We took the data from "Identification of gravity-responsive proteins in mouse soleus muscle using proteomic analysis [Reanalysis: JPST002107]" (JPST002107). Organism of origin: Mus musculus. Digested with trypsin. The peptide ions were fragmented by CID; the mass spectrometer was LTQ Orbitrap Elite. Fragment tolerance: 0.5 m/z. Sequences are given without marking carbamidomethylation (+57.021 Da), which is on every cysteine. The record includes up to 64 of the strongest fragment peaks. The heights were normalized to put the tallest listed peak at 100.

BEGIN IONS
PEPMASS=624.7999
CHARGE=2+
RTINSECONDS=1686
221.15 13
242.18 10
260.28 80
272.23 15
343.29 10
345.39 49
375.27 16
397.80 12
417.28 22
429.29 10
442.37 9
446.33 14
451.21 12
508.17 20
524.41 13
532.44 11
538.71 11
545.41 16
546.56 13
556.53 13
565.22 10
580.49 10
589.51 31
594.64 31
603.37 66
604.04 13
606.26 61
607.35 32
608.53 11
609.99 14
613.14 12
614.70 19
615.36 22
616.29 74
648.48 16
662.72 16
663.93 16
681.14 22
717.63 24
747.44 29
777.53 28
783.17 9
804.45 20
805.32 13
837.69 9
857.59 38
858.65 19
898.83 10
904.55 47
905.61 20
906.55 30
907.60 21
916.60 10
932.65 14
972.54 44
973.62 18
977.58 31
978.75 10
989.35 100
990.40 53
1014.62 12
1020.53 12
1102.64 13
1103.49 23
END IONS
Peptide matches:
- [+43.0058]-EVAENCKDIK (70%)
Observed mass: 1247.585 Da
Peak assignments: 989.35 = b(8)+; 260.28 = y(2)+; 616.29 = parent-H2O++; 990.40 = b(8)+ iso1; 977.58 = y(8)+; 906.55 = y(7)+; 777.53 = y(6)+; 907.60 = y(7)+ iso1; 375.27 = y(3)+; 272.23 = b(2)+; 1102.64 = b(9)+; 242.18 = y(2)-H2O+; 978.75 = y(8)+ iso1; 343.29 = b(3)+